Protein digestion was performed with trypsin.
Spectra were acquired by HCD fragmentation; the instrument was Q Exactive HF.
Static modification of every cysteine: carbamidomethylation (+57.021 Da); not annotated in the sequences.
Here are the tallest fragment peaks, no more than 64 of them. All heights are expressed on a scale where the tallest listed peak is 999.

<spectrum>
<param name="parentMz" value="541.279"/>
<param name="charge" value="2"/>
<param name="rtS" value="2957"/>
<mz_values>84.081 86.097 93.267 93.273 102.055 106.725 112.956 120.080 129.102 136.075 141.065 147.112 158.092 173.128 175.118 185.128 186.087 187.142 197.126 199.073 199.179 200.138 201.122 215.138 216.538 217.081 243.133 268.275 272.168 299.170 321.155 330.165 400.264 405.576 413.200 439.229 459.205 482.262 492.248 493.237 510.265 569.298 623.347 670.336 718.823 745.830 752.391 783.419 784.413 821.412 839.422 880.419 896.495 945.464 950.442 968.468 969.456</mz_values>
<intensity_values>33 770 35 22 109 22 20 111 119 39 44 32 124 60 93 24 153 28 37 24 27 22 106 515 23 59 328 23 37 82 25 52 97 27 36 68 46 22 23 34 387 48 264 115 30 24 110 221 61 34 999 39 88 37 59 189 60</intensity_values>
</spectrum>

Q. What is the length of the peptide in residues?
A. Residues: 9.

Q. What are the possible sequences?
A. {"LESEIATYR": 0.99}

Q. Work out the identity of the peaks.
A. 86.097 imm(L/I); 102.055 imm(E); 136.075 imm(Y); 158.092 y1-NH3; 175.118 y1; 185.128 internal IA; 215.138 a2; 217.081 internal ES; 243.133 b2; 321.155 y2-NH3; 330.165 b3; 439.229 y3; 459.205 b4; 493.237 y4-NH3; 510.265 y4; 623.347 y5; 752.391 y6; 821.412 y7-H2O; 839.422 y7; 968.468 y8

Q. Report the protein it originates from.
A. Keratin, type I cuticular Ha6 (Krt36, B1AQ75, Mus musculus), residues 386 to 394; it is shared, with other genes numbering 1.